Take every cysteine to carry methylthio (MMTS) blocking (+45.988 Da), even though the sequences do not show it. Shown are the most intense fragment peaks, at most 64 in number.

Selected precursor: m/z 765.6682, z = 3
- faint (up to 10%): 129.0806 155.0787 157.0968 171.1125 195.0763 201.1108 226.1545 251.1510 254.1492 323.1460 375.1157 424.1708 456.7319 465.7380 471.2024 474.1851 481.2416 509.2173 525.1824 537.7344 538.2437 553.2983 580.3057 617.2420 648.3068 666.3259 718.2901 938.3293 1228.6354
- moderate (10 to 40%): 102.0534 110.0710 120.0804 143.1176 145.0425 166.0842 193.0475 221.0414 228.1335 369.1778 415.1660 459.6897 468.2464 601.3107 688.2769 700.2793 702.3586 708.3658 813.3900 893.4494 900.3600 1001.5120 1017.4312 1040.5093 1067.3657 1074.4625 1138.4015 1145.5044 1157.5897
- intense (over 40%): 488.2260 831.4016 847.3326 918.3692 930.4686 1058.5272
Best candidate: CAPGVDVCTEAVGAVETIHGQF 99%
Elemental formula: C96H151N25O32S4
Monoisotopic mass: 2293.9840 Da
Mass error: -0.5 ppm
Explained intensity: 64%
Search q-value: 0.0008
Protein: Ly6/PLAUR domain-containing protein 3 (LYPD3, O95274)
Observed mass: 2293.983 Da
Assigned peaks: 1058.5272 is y10; 831.4016 is y7; 488.2260 is y4; 930.4686 is y8; 702.3586 is y6; 193.0475 is a2; 369.1778 is internal-PGVD; 1001.5120 is y9; 1138.4015 is b11; 468.2464 is internal-PGVDV; 813.3900 is y7-H2O; 1157.5897 is y11; 221.0414 is b2; 166.0842 is y1; 120.0804 is immonium F; 601.3107 is y5; 1067.3657 is b10; 143.1176 is internal-AV-CO; 1040.5093 is y10-H2O; 688.2769 is b7; 110.0710 is immonium H; 228.1335 is internal-AVG; 617.2420 is internal-PGVDVC; 474.1851 is b5; 1228.6354 is y12; 254.1492 is internal-PGV; 481.2416 is internal-ETIH; 938.3293 is b9; 171.1125 is internal-AV; 157.0968 is internal-GV; 375.1157 is b4; 465.7380 is y8++; 456.7319 is y8-H2O++; 471.2024 is y4-NH3; 251.1510 is internal-IH; 323.1460 is internal-HGQ

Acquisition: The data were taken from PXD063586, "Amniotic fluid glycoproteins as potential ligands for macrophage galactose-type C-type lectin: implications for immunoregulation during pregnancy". Organism(s): Homo sapiens. The sample: material: amniotic fluid. Proteolysis was carried out with trypsin. Source instrument: Orbitrap Exploris 480.